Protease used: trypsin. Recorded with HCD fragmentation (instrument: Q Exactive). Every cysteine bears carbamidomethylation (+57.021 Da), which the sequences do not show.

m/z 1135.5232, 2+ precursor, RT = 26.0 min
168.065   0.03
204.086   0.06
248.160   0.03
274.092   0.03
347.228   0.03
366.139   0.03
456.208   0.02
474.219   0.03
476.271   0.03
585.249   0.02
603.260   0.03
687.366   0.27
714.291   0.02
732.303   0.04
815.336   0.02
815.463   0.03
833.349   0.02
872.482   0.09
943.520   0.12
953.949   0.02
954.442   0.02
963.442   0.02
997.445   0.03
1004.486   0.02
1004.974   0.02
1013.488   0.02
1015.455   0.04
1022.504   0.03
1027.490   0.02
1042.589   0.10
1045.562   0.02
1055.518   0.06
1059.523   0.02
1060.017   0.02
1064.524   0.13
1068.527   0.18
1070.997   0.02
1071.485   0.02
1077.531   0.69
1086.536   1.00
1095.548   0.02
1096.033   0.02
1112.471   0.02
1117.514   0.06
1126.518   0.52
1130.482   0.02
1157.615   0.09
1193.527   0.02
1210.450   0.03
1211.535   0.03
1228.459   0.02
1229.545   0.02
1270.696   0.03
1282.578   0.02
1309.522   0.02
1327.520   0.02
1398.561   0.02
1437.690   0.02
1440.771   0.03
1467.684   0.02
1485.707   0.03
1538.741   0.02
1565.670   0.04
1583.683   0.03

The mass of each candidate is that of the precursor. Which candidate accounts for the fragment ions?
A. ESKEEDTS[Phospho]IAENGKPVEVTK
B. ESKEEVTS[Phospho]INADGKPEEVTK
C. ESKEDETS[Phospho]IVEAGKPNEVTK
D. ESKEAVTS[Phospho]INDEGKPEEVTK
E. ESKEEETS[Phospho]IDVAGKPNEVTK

ESKEEETS[Phospho]IDVAGKPNEVTK, listed as E. How many b and y ions match? 8 for A, 9 for B, 14 for C, 7 for D and 23 for E.

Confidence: 0.98
What each peak is: 248.160 y2 | 347.228 y3 | 476.271 y4 | 687.366 y6 | 815.463 y7 | 872.482 y8 | 943.520 y9 | 1042.589 y10 | 1157.615 y11 | 1270.696 y12 | 1437.690 y13 | 1538.741 y14 | 963.442 y17^2 | 1027.490 y18^2 | 1070.997 y19^2 | 474.219 b4 | 603.260 b5 | 732.303 b6 | 833.349 b7 | 1228.459 b10 | 1327.520 b11 | 1398.561 b12 | 1583.683 b14 | 1440.771 y14-H3PO4 | 954.442 y17-H2O^2 | 456.208 b4-H2O | 585.249 b5-H2O | 714.291 b6-H2O | 815.336 b7-H2O | 1015.455 b9-H3PO4 | 1130.482 b10-H3PO4 | 1210.450 b10-H2O | 1229.545 b11-H3PO4 | 1309.522 b11-H2O | 1485.707 b14-H3PO4 | 1565.670 b14-H2O | 1013.488 b19-H3PO4^2 | 1086.536 parent-H3PO4^2 | 1126.518 parent-H2O^2